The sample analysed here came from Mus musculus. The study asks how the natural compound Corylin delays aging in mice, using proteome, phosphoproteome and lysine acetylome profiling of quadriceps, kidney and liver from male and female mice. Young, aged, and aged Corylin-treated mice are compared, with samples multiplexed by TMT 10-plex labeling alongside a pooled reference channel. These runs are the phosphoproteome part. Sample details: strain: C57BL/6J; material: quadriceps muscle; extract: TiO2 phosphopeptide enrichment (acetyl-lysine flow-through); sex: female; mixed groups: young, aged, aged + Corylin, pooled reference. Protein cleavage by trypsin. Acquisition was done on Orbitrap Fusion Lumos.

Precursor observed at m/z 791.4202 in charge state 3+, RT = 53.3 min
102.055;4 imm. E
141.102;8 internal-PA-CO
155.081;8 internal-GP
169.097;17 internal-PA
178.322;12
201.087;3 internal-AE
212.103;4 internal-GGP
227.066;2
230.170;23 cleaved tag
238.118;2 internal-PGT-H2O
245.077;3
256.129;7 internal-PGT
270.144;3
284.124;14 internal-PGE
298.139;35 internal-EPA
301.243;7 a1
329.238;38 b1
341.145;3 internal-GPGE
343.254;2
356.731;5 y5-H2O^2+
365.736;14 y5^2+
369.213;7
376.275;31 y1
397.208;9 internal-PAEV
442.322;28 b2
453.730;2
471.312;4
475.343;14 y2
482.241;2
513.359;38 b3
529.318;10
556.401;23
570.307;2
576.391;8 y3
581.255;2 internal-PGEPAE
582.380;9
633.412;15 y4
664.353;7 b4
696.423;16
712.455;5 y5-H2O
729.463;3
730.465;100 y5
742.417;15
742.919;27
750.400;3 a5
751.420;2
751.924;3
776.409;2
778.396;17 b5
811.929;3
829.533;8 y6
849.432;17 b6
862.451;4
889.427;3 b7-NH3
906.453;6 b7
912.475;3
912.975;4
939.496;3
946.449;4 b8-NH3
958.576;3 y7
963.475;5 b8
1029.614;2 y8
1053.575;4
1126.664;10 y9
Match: [TMT6plex]-VLAC[Trioxidation]NAGGPGEPAEVPGTVK[TMT6plex]
Estimated confidence: 0.90
Modified residues: a TMT 6/10/11-plex tag on the N-terminus, trioxidation on C4 and a TMT 6/10/11-plex tag on K20 | Elemental formula: C96[13C]8H172N24[15N]2O34S | Calculated monoisotopic mass: 2371.2459 Da | Mass error: -3.0 ppm | Intensity explained: 76% | Bonds covered: 17 of 19 | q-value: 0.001 | Neutral mass: 2371.239 Da | Order taken from the database: P9-E11